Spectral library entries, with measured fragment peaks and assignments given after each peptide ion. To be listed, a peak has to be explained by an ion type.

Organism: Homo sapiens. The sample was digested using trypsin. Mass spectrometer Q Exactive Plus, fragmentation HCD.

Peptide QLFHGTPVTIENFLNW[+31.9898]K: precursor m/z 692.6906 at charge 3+
BEGIN PEAKS
101.071, 21.2 = a1
102.055, 11.4 = E immonium
110.072, 37.8 = H immonium
120.081, 100.0 = F immonium
129.102, 47.7 = y1-H2O
130.087, 20.8 = y1-NH3
147.113, 29.2 = y1
159.092, 21.0 = W immonium
169.134, 24.3 = int(PV-CO)
173.128, 13.5 = int(VT-CO)
183.113, 9.9 = int(VT-H2O)
187.144, 34.7 = int(TI-CO)
197.128, 22.9 = int(PV)
200.139, 8.7 = int(LN-CO)
201.123, 17.0 = int(VT)
215.139, 25.1 = int(TI)
228.134, 12.6 = int(LN)
242.150, 14.5 = b2
243.132, 16.8 = int(IE)
280.165, 13.4 = int(TPV-H2O)
298.176, 8.5 = int(TPV)
348.157, 12.8 = y2-NH3
365.181, 10.1 = y2
462.199, 12.0 = y3-NH3
479.223, 28.1 = y3
482.254, 11.8 = b9-H2O(2+)
592.309, 29.2 = y4
667.315, 17.6 = b6-NH3
684.345, 15.4 = b6
739.376, 12.3 = y5
853.428, 16.9 = y6
880.460, 12.0 = b8
963.505, 19.5 = b9-H2O
964.479, 13.6 = b9-NH3
981.502, 12.9 = b9
982.465, 21.3 = y7
END PEAKS
Est. probability: 90%